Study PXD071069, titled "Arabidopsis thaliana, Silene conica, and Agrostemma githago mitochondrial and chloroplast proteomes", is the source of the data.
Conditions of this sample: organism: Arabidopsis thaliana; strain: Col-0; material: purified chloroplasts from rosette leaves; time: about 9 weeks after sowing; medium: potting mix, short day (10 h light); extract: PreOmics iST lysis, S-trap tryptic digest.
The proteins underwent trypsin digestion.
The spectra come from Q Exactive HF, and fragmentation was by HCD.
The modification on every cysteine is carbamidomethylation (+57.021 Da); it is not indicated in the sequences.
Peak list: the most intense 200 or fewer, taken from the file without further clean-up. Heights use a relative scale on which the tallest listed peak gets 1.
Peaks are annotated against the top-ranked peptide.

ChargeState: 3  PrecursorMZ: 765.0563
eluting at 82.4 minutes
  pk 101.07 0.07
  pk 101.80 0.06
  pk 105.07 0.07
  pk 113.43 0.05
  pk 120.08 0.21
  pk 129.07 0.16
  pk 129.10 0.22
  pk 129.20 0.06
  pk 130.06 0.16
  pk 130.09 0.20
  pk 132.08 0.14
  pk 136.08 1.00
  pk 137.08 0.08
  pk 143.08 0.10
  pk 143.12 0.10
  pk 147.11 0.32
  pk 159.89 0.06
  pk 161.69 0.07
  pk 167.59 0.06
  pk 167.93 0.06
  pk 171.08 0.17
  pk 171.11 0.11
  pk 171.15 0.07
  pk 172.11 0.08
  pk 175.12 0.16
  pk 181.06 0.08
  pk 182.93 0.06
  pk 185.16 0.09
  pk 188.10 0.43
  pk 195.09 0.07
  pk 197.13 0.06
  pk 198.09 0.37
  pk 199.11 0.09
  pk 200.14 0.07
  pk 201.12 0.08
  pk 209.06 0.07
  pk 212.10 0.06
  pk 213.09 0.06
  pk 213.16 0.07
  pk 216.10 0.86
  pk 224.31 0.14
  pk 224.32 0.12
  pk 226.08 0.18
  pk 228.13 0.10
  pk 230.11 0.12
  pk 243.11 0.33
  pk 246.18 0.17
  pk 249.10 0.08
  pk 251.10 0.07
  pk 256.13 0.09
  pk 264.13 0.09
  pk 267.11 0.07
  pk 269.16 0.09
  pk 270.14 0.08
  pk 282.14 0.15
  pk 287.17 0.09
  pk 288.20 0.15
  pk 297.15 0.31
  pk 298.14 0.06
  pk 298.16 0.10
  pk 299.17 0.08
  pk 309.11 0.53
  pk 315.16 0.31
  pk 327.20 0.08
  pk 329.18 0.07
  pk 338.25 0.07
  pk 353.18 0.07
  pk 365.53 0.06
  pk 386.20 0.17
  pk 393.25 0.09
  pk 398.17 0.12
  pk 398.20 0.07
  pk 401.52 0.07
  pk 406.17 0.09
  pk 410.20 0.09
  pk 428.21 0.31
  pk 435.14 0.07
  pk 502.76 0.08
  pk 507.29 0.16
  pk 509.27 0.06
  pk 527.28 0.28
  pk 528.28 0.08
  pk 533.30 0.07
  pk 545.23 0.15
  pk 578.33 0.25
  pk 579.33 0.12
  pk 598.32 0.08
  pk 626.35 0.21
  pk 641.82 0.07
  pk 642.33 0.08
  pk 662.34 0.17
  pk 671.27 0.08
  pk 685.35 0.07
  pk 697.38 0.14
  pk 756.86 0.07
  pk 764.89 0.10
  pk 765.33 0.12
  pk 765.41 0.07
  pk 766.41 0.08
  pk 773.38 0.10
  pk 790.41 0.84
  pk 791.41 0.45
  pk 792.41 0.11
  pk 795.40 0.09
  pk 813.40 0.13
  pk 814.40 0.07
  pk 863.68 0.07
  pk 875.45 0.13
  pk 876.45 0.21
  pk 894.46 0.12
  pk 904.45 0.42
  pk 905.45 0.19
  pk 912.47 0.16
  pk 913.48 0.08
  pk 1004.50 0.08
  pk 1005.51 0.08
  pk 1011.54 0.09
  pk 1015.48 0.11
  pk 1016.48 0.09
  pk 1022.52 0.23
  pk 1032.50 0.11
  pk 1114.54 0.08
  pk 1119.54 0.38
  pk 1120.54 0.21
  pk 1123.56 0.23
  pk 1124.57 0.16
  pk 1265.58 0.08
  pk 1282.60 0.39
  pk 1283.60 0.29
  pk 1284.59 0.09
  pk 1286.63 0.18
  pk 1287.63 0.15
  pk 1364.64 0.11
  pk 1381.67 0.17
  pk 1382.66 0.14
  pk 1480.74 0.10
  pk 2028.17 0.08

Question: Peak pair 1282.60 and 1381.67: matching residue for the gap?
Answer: The two peaks differ by 99.07; this matches valine (V), residue mass 99.07.

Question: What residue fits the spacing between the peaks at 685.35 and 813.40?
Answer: Measured gap 128.05 versus residue mass 128.06: a match to glutamine (Q).

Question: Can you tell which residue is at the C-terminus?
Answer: Lysine, K.

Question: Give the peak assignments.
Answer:
- 147.11: y1 +K
- 246.18: y2 +V
- 393.25: y3 +F
- 197.13: y3++
- 507.29: y4 +N
- 578.33: y5 +A
- 790.41: y7 +PD
- 904.45: y8 +N
- 1032.50: y9 +Q
- 1119.54: y10 +S
- 1282.60: y11 +Y
- 1381.67: y12 +V
- 1480.74: y13 +V
- 216.10: b2 +NT
- 315.16: b3 +V
- 386.20: b4 +A
- 685.35: b7 +PTT
- 813.40: b8 +Q
- 912.47: b9 +V
- 1011.54: b10 +V
- 129.10: y1-H2O
- 130.09: y1-NH3
- 773.38: y7-NH3
- 1015.48: y9-NH3
- 1265.58: y11-NH3
- 1364.64: y12-NH3
- 198.09: b2-H2O
- 297.15: b3-H2O
- 298.14: b3-NH3
- 795.40: b8-H2O
- 894.46: b9-H2O
- 188.10: a2
- 287.17: a3
- 143.12: internal VA-CO
- 171.11: internal VA
- 199.11: internal PT
- 200.14: internal QV-CO
- 201.12: internal TV
- 212.10: internal NP
- 213.09: internal PD
- 228.13: internal QV
- 230.11: internal TQ
- 243.11: internal QN
- 251.10: internal YS
- 270.14: internal APT
- 327.20: internal QVV
- 329.18: internal TQV
- 398.17: internal NPDA
- 428.21: internal PTTQ
- 527.28: internal PTTQV
- 545.23: internal PDANF
- 626.35: internal PTTQVV
- 101.07: imm(Q)
- 120.08: imm(F)
- 136.08: imm(Y)
- 137.08: imm(Y) isotope
- 298.16: b3-H2O isotope
- 528.28: internal PTTQV isotope
- 579.33: y5 isotope
- 791.41: y7 isotope
- 792.41: y7 2nd isotope
- 814.40: b8 isotope
- 905.45: y8 isotope
- 913.48: b9 isotope
- 1016.48: y9-NH3 isotope
- 1120.54: y10 isotope
- 1283.60: y11 isotope
- 1284.59: y11 2nd isotope
- 1382.66: y12 isotope

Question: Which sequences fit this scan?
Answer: NTVAPTTQVVYSQNPDANFVK (prob. 99%)

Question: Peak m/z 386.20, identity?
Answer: At m/z 386.20 the ion is b4, which denotes the first 4 residues (NTVA), charge 1+.

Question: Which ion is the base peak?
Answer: m/z 136.08 corresponds to imm(Y), i.e. the immonium ion of tyrosine.

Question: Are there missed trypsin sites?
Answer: It has none.